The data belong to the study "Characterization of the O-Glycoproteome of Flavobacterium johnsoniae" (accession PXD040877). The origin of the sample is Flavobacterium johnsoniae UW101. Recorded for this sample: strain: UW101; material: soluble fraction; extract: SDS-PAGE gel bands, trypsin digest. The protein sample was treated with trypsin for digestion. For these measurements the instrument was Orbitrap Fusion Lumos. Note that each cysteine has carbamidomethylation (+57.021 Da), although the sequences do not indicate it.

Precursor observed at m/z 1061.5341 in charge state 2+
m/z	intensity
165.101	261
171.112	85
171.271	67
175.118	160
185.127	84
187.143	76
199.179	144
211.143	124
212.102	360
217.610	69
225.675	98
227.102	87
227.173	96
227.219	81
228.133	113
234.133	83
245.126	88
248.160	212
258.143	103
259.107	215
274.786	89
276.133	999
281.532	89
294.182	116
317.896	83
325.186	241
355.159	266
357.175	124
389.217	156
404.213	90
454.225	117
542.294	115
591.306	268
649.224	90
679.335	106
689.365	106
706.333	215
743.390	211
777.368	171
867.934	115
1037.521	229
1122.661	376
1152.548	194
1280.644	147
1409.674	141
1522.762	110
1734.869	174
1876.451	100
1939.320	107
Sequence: FQLPNLEKDFLADTGNATK, 99%
Monoisotopic mass: 2121.0742 Da
Error: -9.7 ppm
Matched intensity: 45%
Protein's organism: Flavobacterium johnsoniae
Annotation: {"y2": 248.160, "b2-NH3": 259.107, "b2": 276.133, "internal-LPN": 325.186, "internal-NLE": 357.175, "b3": 389.217, "internal-PNLE": 454.225, "y6": 591.306, "y7": 706.333, "y8": 777.368, "y10": 1037.521, "y11": 1152.548, "y12": 1280.644, "y13": 1409.674, "y14": 1522.762}